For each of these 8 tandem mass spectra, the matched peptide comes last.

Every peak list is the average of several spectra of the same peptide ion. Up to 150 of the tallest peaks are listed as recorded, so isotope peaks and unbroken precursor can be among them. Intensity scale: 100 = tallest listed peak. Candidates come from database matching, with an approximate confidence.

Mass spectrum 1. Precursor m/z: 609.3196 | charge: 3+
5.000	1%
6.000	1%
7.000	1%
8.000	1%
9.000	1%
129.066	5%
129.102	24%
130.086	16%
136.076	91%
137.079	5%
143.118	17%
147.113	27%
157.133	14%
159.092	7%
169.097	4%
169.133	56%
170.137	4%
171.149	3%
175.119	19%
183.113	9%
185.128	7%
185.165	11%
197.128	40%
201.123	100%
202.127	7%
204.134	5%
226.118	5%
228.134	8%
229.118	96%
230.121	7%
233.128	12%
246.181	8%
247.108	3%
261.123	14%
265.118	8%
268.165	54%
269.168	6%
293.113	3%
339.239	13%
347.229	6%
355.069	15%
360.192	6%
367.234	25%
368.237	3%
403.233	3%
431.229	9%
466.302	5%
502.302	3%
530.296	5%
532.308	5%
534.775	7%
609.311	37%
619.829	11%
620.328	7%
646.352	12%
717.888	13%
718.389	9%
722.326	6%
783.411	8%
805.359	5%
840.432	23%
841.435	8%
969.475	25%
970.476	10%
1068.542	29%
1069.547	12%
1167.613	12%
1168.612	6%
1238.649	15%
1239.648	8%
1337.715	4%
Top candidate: VEYPVAVVEGHNNATVK
Confidence: almost certain, 99%
Runners-up: none in contention
Chemical formula: C81H128N22O26
From protein: Molybdate-binding protein ModA (modA, P37329)
Labelled peaks: 201.123 a2 | 229.118 b2 | 136.076 imm. Y | 169.133 int. PV-CO | 268.165 int. PVA | 197.128 int. PV | 609.311 p^3+ | 1068.542 y10 | 147.113 y1 | 969.475 y9 | 367.234 int. PVAV | 129.102 y1-H2O | 840.432 y8 | 130.086 y1-NH3 | 1238.649 y12 | 261.123 int. YP | 717.888 y14^2+ | 1069.547 y10 13C | 233.128 int. YP-CO | 646.352 y6 | 1167.613 y11 | 619.829 y12^2+ | 970.476 y9 13C | 431.229 int. YPVA | 718.389 y14^2+ 13C | 265.118 int. EY-CO | 246.181 y2 | 841.435 y8 13C | 1239.648 y12 13C | 783.411 y7 | 620.328 y12^2+ 13C | 230.121 b2 13C | 534.775 y10^2+ | 202.127 a2 13C | 1168.612 y11 13C | 269.168 int. PVA 13C | 347.229 y3 | 360.192 int. YPV | 137.079 imm. Y 13C | 532.308 y5 | 466.302 int. PVAVV | 1337.715 y13 | 170.137 int. PV-CO 13C | 368.237 int. PVAV 13C | 293.113 int. EY

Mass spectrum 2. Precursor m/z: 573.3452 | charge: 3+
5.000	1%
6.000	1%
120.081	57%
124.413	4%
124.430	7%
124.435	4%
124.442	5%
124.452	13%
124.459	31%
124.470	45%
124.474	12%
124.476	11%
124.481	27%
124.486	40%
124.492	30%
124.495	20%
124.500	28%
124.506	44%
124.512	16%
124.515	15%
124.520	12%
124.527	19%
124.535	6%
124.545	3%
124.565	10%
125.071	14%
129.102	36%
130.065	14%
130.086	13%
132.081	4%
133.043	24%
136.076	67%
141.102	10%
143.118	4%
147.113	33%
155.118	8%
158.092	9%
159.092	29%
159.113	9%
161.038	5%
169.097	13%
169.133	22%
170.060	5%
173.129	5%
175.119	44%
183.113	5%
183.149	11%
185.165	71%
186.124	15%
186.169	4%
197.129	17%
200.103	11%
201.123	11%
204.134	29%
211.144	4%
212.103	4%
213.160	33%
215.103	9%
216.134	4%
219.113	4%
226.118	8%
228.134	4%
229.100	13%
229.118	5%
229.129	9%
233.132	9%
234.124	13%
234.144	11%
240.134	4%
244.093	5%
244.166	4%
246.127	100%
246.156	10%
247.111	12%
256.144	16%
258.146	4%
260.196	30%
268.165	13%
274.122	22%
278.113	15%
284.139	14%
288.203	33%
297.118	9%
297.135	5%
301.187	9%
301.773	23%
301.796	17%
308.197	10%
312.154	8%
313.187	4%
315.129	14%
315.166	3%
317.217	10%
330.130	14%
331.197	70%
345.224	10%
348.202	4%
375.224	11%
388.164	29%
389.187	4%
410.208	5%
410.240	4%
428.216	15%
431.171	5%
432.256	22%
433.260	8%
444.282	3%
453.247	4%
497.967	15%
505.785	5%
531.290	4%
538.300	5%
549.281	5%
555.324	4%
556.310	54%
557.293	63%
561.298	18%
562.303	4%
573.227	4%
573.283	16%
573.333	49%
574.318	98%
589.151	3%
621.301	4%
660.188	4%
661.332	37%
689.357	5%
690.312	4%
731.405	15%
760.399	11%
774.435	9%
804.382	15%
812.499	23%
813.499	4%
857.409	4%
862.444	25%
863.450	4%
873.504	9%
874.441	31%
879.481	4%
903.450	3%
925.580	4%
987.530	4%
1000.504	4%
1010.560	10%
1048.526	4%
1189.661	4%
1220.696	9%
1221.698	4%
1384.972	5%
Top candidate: VIVSVPIHVTEQVIGK
Confidence: highly likely, 90%
Runners-up: none in contention
Chemical formula: C79H136N20O22
From protein: T-protein (tyrA, P07023)
Labelled peaks: 185.165 a2 | 129.102 y1-H2O | 213.160 b2 | 147.113 y1 | 204.134 y2 | 186.124 y2-H2O | 130.086 y1-NH3 | 1010.560 y9 | 317.217 y3 | 774.435 y7 | 1220.696 y11 | 159.113 y3^2+ | 873.504 y8 | 505.785 y9^2+ | 186.169 a2 13C | 1221.698 y11 13C

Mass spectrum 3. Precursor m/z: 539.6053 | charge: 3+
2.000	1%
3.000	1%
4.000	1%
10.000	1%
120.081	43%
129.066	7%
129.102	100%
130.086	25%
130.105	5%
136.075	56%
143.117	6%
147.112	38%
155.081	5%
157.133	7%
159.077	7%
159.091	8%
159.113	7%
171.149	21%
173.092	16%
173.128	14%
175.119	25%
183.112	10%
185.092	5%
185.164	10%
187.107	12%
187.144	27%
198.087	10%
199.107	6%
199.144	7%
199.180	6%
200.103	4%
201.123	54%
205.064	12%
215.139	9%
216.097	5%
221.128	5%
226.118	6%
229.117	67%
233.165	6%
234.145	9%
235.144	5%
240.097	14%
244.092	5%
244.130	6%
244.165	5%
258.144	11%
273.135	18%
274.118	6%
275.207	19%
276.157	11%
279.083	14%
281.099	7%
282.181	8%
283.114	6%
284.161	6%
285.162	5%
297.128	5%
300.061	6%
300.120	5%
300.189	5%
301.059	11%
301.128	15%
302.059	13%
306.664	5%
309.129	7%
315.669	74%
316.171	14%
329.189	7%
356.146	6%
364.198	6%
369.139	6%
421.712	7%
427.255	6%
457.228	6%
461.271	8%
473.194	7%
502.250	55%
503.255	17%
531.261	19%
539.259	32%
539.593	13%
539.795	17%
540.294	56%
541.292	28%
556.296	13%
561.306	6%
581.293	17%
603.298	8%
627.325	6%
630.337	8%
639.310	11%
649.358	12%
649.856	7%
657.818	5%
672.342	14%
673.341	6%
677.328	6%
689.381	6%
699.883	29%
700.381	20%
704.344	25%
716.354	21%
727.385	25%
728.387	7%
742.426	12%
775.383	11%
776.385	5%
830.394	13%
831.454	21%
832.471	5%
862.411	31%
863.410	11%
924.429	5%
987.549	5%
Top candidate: VEVVEAQSATTPEEK
Confidence: almost certain, 99%
Runners-up: none in contention
Chemical formula: C68H113N17O28
From protein: Multidrug resistance protein MdtA (mdtA, P76397)
Labelled peaks: 129.102 y1-H2O | 229.117 b2 | 502.250 y4 | 201.123 a2 | 147.112 y1 | 862.411 y8 | 130.086 y1-NH3 | 704.344 y6 | 531.261 y10^2+ | 503.255 y4 13C | 556.296 b5 | 775.383 y7 | 276.157 y2 | 863.410 y8 13C | 258.144 y2-H2O | 603.298 y5 | 457.228 int. EVVE | 356.146 int. PEE | 427.255 b4 | 776.385 y7 13C | 130.105 y1-H2O 13C | 300.189 a3

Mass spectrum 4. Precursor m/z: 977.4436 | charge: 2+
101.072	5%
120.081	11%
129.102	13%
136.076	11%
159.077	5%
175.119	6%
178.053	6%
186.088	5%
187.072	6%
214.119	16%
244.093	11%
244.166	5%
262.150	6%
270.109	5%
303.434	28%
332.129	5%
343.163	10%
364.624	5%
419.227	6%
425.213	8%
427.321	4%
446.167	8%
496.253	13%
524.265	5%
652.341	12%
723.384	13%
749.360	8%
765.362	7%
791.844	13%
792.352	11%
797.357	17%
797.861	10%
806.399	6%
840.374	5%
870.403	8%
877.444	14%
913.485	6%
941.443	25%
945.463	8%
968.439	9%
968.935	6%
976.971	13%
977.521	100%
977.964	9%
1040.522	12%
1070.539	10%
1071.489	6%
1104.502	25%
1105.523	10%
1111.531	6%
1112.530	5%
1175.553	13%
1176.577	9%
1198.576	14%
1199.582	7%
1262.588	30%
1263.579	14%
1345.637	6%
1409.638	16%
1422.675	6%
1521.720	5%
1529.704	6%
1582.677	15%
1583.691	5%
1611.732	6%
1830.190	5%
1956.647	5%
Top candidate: VNEW(+15.99)FSAYSMAGVAYSR
Confidence: almost certain, 99%
Runners-up: none in contention
Chemical formula: C88H124N22O27S
Labelled peaks: 1262.588 y12 | 1104.502 y10 | 941.443 y9 | 797.357 y14-H2O^2+ | 1409.638 y13 | 214.119 b2 | 1263.579 y12 13C | 496.253 y4 | 1175.553 y11 | 723.384 y7 | 652.341 y6 | 120.081 imm. F | 136.076 imm. Y | 244.093 int. NE | 797.861 y14-H2O^2+ 13C | 343.163 b3 | 1105.523 y10 13C | 968.439 p-H2O^2+ | 446.167 int. NEW(+15.99) | 425.213 y3 | 262.150 y2 | 968.935 p-H2O^2+ 13C | 175.119 y1 | 1611.732 y14 | 159.077 int. SA | 332.129 int. EW(+15.99)

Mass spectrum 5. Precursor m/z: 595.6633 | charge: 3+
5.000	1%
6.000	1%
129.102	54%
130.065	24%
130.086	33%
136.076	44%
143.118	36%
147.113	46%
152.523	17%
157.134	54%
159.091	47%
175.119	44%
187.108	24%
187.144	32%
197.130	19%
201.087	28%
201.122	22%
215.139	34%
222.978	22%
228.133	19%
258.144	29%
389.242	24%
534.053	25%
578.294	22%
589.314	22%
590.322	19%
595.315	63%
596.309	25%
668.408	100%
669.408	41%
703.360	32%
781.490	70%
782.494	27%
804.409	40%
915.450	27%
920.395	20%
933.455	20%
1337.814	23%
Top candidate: VDRILALAETNAELEK
Confidence: almost certain, 99%
Runners-up: none in contention
Chemical formula: C77H133N21O27
From protein: Phosphoadenosine 5'-phosphosulfate reductase (cysH, P17854)
Labelled peaks: 668.408 b6 | 781.490 b7 | 129.102 y1-H2O | 147.113 y1 | 669.408 b6 13C | 804.409 y7 | 130.086 y1-NH3 | 703.360 y6 | 258.144 y2-H2O | 201.087 int. AE | 782.494 b7 13C | 915.450 y8-H2O | 187.108 a2 | 389.242 y3 | 130.065 y2-NH3^2+ | 589.314 y5 | 933.455 y8

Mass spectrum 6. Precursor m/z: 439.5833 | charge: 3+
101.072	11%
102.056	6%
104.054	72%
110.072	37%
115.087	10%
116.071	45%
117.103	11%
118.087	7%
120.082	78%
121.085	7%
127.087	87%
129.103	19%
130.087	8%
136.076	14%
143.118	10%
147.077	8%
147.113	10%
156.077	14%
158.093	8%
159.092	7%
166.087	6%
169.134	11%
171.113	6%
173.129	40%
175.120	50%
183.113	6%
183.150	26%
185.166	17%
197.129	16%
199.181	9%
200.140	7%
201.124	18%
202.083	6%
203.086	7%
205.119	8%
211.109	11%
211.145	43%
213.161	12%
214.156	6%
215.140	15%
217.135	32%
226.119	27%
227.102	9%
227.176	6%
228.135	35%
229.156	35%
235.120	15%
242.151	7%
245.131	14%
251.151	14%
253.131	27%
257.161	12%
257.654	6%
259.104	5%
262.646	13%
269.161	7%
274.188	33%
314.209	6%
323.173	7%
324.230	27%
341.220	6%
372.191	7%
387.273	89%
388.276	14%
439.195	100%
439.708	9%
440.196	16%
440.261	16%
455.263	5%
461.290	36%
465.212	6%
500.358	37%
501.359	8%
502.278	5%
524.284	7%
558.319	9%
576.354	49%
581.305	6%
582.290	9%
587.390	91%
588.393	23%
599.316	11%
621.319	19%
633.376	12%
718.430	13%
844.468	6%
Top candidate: VQLNSGMSLIVR
Confidence: almost certain, 99%
Runners-up: none in contention
Chemical formula: C56H101N17O17S
From protein: RNA chaperone ProQ (proQ, P45577)
Labelled peaks: 587.390 y5 | 387.273 y3 | 104.054 imm. M | 175.120 y1 | 500.358 y4 | 228.135 b2 | 274.188 y2 | 588.393 y5 13C | 388.276 y3 13C | 718.430 y6 | 257.161 y2-NH3 | 599.316 b6 | 211.109 b2-NH3 | 101.072 imm. Q | 582.290 b6-NH3 | 501.359 y4 13C | 158.093 y1-NH3 | 372.191 int. LNSG | 524.284 b5-H2O | 200.140 a2 | 341.220 b3 | 844.468 y8-H2O | 314.209 int. SLI | 581.305 b6-H2O | 259.104 int. NSG | 455.263 b4

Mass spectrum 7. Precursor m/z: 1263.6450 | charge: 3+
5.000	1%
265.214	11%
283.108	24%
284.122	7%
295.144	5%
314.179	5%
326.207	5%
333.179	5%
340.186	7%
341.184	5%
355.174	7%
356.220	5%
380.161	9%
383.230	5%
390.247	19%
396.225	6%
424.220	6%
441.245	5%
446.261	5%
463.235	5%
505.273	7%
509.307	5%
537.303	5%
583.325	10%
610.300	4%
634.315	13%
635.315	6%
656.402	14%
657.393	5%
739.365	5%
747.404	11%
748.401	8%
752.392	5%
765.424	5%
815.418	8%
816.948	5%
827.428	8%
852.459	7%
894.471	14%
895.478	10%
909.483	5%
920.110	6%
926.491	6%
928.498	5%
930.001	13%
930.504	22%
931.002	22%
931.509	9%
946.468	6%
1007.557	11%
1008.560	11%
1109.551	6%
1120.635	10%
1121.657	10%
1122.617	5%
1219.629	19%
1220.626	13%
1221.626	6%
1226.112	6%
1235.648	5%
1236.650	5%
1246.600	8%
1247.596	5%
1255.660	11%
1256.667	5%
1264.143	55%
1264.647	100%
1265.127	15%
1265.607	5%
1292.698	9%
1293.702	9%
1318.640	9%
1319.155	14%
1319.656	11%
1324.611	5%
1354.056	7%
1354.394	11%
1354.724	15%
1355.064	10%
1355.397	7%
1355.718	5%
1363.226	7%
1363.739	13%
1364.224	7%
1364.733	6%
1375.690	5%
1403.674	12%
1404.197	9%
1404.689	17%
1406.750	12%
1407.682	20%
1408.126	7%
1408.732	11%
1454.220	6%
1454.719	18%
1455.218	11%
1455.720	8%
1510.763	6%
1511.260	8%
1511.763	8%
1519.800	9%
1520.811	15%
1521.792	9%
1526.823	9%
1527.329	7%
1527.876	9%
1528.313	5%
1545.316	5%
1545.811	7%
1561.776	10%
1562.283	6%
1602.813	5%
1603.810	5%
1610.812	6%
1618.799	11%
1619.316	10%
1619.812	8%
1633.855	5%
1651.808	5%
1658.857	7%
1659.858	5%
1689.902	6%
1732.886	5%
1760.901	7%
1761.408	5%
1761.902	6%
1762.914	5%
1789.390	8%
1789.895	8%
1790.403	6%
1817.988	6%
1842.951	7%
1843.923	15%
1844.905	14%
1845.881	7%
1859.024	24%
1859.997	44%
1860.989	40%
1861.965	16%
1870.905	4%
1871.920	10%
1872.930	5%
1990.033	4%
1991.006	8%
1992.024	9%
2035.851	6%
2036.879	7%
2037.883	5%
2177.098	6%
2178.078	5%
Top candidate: VIGGNLNTLTGIWGSEWMPEILN(+0.98)GDILFIEDSRK
Confidence: almost certain, 99%
Runners-up: none in contention
Chemical formula: C171H266N42O53S
Labelled peaks: 1859.997 y16 | 1860.989 y16 13C | 930.504 y16^2+ | 931.002 y16^2+ 13C | 390.247 y3 | 1454.719 y25^2+ 13C | 1404.689 y24^2+ 13C2 | 1861.965 y16 13C2 | 1520.811 y13 | 1319.155 y22^2+ 13C | 894.471 y7 | 634.315 y5 | 1403.674 y24^2+ | 1007.557 y8 | 1319.656 y22^2+ 13C2 | 747.404 y6 | 1455.218 y25^2+ 13C2 | 1008.560 y8 13C | 1120.635 y9 | 895.478 y7 13C | 1318.640 y22^2+ | 1292.698 y11 | 1992.024 y17 13C | 1293.702 y11 13C | 1404.197 y24^2+ 13C | 931.509 y16^2+ 13C2 | 1521.792 y13 13C | 1511.260 y26^2+ 13C | 1991.006 y17 | 748.401 y6 13C | 1455.720 y25^2+ 13C3 | 1511.763 y26^2+ 13C2 | 340.186 int. PEI | 1842.951 y16-NH3 | 505.273 y4 | 1454.220 y25^2+ | 424.220 b5-NH3 | 1510.763 y26^2+ | 635.315 y5 13C | 2177.098 y18 | 1235.648 y10 | 537.303 b6-NH3 | 1236.650 y10 13C | 441.245 b5 | 356.220 int. EIL | 2178.078 y18 13C | 752.392 b8-NH3 | 1633.855 y14

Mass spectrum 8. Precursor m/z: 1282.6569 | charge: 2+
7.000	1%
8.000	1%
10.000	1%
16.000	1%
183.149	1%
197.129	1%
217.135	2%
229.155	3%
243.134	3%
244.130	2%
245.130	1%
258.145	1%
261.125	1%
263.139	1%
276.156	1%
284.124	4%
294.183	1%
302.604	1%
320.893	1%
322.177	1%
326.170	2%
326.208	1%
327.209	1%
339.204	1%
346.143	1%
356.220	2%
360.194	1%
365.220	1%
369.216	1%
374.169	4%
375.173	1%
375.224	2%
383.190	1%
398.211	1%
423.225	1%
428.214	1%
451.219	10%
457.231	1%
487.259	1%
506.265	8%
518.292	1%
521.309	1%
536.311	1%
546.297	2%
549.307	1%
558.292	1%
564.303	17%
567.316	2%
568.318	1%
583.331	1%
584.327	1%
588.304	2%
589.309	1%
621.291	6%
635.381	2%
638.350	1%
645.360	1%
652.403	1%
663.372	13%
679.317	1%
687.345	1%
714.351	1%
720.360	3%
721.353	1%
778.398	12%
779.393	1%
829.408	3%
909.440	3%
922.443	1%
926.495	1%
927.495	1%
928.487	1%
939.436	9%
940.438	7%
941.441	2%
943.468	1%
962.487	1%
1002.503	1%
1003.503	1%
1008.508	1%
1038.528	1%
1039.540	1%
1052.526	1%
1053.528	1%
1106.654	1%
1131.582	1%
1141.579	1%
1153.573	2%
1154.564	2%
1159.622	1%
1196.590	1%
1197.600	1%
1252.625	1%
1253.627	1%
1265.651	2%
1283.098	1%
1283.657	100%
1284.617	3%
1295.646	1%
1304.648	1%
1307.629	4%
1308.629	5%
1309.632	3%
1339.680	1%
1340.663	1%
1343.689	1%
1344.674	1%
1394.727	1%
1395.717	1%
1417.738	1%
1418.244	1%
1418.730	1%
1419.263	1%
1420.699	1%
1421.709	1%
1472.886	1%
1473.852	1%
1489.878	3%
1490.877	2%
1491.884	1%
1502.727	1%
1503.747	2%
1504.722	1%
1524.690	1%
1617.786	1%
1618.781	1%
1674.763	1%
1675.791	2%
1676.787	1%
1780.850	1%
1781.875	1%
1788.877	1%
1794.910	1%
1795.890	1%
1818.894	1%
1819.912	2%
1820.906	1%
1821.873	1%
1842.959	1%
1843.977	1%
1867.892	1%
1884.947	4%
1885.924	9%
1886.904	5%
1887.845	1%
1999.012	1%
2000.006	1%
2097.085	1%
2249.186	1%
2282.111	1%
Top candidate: VALPADLPLGDYSVTIPYTSGMQR
Confidence: highly likely, 90%
Runners-up: none in contention
Chemical formula: C115H182N28O36S
Labelled peaks: 939.436 y8 | 940.438 y8 13C | 1884.947 y17 | 829.408 y15-NH3^2+ | 1675.791 y15 13C | 941.441 y8 13C2 | 567.316 b6 | 1503.747 y13 13C | 1153.573 y10 | 1154.564 y10 13C | 1674.763 y15 | 1502.727 y13 | 1197.600 y22^2+ | 1617.786 y14 | 1053.528 y9 13C | 1052.526 y9 | 1676.787 y15 13C2 | 568.318 b6 13C | 1253.627 y11 13C | 1867.892 y17-NH3 | 549.307 b6-H2O | 1252.625 y11 | 922.443 y8-NH3 | 1339.680 y12 | 1618.781 y14 13C | 679.317 y6

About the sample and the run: Sample organism: Escherichia coli. Fragmentation type: HCD.